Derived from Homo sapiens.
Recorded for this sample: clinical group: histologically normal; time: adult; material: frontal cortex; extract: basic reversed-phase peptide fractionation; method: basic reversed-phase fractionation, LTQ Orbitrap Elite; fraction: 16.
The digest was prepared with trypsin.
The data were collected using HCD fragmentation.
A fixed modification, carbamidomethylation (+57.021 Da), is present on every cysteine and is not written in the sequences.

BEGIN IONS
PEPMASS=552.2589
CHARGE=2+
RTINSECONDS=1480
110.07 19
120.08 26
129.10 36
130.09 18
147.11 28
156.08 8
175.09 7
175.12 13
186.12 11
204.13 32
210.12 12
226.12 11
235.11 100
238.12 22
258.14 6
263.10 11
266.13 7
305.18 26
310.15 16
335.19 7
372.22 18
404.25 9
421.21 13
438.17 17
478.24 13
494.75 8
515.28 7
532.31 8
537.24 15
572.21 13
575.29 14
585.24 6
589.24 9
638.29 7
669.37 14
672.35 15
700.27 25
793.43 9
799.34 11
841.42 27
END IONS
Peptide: DFGN(+0.98)HQVTGK (confidence 99%)
PTMs: deamidation on N4
Intensity explained: 71%
Source protein: RAB11-binding protein RELCH (RELCH, Q9P260)
Position in protein: 310-319
Taxon: Homo sapiens
What each peak is:
* 235.11 = a2
* 129.10 = y1-H2O
* 204.13 = y2
* 147.11 = y1
* 841.42 = y8
* 305.18 = y3
* 120.08 = imm F
* 700.27 = b6
* 110.07 = imm H
* 130.09 = y1-NH3
* 438.17 = int. GN(+0.98)HQ
* 669.37 = y6
* 421.21 = y8^2
* 572.21 = b5
* 799.34 = b7
* 263.10 = b2
* 186.12 = y2-H2O
* 404.25 = y4
* 532.31 = y5
* 494.75 = y9^2
* 335.19 = y6^2
* 266.13 = int. HQ
* 515.28 = y5-NH3
* 258.14 = y5-NH3^2